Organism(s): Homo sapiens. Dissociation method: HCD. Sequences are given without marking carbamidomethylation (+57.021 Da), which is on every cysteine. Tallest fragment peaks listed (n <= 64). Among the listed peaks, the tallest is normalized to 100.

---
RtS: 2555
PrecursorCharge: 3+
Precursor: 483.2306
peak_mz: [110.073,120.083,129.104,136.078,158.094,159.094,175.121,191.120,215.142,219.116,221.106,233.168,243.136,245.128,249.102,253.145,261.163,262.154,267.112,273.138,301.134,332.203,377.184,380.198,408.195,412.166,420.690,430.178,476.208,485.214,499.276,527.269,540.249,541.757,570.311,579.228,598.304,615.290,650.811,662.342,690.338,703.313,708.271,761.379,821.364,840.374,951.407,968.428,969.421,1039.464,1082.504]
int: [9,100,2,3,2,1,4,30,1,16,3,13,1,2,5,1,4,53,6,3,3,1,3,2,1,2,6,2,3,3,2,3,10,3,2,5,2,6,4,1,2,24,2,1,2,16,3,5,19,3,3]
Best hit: FAFIEHYYDSR [99%]
PTMs: none
Monoisotopic mass: 1446.6568 Da
Precursor error: +9.1 ppm
Explained intensity: 93%
Cleavages seen: 10 of 10
Protein: TBC1 domain family member 22A (TBC1D22A, Q8WUA7)
Organism: Homo sapiens
Neutral mass: 1446.670 Da
Stretches of unproven order: none
Explained peaks: 110.073 is imm(H) | 120.083 is imm(F) | 136.078 is imm(Y) | 158.094 is y1-NH3+ | 175.121 is y1+ | 191.120 is a2+ | 215.142 is internal IE-CO | 219.116 is b2+ | 233.168 is internal FI-CO | 243.136 is internal IE | 245.128 is y2-NH3+ | 249.102 is internal EH-H2O | 261.163 is internal FI | 262.154 is y2+ | 267.112 is internal EH | 273.138 is internal HY-CO | 301.134 is internal HY | 332.203 is internal AFI | 377.184 is y3+ | 380.198 is internal IEH | 412.166 is internal EHY-H2O | 420.690 is y6++ | 430.178 is internal EHY | 476.208 is y7-H2O++ | 485.214 is y7++ | 527.269 is internal FIEH | 540.249 is y4+ | 541.757 is y8++ | 579.228 is internal HYYD | 615.290 is y9++ | 650.811 is y10++ | 703.313 is y5+ | 840.374 is y6+ | 951.407 is y7-H2O+ | 969.421 is y7+ | 1082.504 is y8+